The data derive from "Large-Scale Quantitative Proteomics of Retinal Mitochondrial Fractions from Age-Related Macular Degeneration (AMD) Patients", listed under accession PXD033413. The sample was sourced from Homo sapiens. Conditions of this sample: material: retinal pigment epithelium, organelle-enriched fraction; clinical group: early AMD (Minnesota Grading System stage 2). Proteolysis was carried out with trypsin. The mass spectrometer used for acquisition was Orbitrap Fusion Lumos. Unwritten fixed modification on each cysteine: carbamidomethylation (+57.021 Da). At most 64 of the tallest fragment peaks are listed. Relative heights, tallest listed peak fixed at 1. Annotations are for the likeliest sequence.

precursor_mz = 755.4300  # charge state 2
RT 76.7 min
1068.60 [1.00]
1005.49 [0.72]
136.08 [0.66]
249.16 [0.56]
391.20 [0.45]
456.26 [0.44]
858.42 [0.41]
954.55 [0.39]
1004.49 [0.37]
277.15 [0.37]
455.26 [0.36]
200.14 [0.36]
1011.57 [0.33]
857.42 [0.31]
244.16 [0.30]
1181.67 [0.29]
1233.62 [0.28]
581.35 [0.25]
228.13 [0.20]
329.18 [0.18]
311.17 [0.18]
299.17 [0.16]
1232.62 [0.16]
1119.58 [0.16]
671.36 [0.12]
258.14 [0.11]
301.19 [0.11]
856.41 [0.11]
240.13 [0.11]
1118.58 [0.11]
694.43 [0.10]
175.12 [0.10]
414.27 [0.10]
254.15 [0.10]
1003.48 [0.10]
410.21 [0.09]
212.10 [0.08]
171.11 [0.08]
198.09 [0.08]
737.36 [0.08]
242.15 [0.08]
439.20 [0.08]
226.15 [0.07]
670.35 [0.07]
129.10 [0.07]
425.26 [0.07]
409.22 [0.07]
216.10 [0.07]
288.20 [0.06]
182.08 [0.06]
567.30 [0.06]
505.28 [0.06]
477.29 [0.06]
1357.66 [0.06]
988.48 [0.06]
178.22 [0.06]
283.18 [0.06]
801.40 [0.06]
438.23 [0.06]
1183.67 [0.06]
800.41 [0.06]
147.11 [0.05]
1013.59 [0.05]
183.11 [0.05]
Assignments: y1 (175.12), y2 (288.20), y3 (425.26), y5 (581.35), y6 (694.43), y8 (954.55), y9 (1011.57), y10 (1068.60), y11 (1181.67), b2 (171.11), b3 (258.14), b4 (329.18), b3-H2O (240.13), b4-H2O (311.17), a4 (301.19), GSA-H2O internal (198.09), GGP internal (212.10), GSA internal (216.10), LGG internal (228.13), ALG internal (242.15), ALGG internal (299.17), immonium Y (136.08)
First choice: LGSALGGPYLGVHLR, secure, 99%
Mods: none
Elemental formula: C69H112N20O18
Theoretical neutral mass: 1508.8463 Da
Mass error: -0.6 ppm
Backbone bonds with an ion: 11 of 14
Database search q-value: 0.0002
Protein match: GDP-fucose protein O-fucosyltransferase 2 (POFUT2, Q9Y2G5)
Precursor neutral mass: 1508.845 Da
Order not fixed by the main ion series: L1-G2, P8-Y9, G11-V12
Probable second peptide in the scan: YLNIFGESQPNPK (2+, m/z 753.88): y1 (147.11), y2 (244.16), b2 (277.15), b3 (391.20), y4 (455.26), y6 (670.35), y8 (856.41)